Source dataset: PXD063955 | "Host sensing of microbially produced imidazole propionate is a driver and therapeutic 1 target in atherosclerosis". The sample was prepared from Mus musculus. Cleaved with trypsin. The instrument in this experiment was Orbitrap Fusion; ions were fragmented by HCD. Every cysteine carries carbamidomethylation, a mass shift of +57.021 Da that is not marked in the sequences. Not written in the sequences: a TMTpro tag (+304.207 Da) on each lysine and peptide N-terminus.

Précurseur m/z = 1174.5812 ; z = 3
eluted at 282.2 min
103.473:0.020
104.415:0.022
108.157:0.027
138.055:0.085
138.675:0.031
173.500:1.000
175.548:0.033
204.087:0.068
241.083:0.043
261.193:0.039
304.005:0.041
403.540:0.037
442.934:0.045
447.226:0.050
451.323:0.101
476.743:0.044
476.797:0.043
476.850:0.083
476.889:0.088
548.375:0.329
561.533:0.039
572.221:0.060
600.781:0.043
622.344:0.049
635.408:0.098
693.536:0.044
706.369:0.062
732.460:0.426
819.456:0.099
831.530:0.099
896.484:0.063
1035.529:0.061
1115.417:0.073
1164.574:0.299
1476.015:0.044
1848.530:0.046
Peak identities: 451.323 (y1); 548.375 (y2); 635.408 (y3); 706.369 (b4); 732.460 (y4); 819.456 (b5); 831.530 (y5); 1035.529 (b7); 1164.574 (b8)
ID: ADQSISEEPGWEEEEEELEGIVPSPK
Probability correct: 90%
Molecular formula: C141[13C]14H239N31[15N]4O57
Monoisotopic mass: 3520.7230 Da
Matched intensity: 41%
From protein: BSD domain-containing protein 1 (Bsdc1, Q80Y55)
Protein's organism: Mus musculus